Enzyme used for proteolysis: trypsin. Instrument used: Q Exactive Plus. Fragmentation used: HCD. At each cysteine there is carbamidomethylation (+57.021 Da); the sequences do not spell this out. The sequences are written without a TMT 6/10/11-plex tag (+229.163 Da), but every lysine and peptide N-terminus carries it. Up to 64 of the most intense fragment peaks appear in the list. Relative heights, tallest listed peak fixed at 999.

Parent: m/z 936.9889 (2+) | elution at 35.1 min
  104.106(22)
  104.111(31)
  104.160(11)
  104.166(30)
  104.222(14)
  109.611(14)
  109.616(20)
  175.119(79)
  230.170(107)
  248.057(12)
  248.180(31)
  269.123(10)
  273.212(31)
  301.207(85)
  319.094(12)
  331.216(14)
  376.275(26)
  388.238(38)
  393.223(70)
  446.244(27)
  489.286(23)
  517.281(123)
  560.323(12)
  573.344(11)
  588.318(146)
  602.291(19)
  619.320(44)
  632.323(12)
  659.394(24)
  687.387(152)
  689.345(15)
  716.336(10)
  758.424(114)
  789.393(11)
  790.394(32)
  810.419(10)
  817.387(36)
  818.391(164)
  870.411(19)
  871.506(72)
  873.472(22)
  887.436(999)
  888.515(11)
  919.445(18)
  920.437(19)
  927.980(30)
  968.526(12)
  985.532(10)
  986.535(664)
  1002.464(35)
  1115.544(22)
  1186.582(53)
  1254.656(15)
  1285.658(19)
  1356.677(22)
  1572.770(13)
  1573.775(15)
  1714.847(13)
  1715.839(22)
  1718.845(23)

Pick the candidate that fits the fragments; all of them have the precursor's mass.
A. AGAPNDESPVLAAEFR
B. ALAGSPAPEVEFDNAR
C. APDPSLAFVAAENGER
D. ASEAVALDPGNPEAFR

It is D, ASEAVALDPGNPEAFR.

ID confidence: very strong
Ion assignments: 175.12 = y1, 230.17 = tag ion, 269.12 = internal PGN, 273.21 = a1, 301.21 = b1, 388.24 = b2, 393.22 = y3, 489.29 = a3, 517.28 = b3, 560.32 = a4, 588.32 = b4, 602.29 = y5-NH3, 619.32 = y5, 659.39 = a5, 687.39 = b5, 716.34 = y6-NH3, 758.42 = b6, 870.41 = y8-NH3, 871.51 = b7, 887.44 = y8, 927.98 = prec-H2O++, 968.53 = b8-H2O, 986.54 = b8, 1002.46 = y9, 1115.54 = y10, 1186.58 = y11, 1254.66 = b11, 1285.66 = y12, 1356.68 = y13, 1572.77 = y15, 1573.78 = y15 M+1